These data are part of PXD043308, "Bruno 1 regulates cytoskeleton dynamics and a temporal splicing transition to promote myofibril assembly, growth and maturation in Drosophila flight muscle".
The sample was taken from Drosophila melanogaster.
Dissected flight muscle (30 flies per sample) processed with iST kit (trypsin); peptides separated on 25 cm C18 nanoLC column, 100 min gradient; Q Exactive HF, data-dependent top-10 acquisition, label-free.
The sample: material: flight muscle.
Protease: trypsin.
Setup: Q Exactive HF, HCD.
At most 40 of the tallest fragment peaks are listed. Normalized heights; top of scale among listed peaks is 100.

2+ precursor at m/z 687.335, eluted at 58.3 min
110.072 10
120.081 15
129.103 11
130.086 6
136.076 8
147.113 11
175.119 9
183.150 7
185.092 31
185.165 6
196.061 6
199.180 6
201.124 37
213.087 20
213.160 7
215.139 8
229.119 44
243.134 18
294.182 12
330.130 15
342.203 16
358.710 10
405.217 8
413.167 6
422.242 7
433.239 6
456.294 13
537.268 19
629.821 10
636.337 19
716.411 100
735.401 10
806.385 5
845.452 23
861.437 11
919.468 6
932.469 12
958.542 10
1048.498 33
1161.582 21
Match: DPLN[-17.0265]DTVVDQFK
Estimated confidence: medium
Next best: none
Peak labels: 147.11 (y1), 294.18 (y2), 422.24 (y3), 537.27 (y4), 636.34 (y5), 735.40 (y6), 1048.50 (y9), 1161.58 (y10), 629.82 (y11^2), 213.09 (b2), 129.10 (y1-H2O), 130.09 (y1-NH3), 405.22 (y3-NH3), 185.09 (a2), 413.17 (int(N[-17.0265]DTV)), 120.08 (immonium F)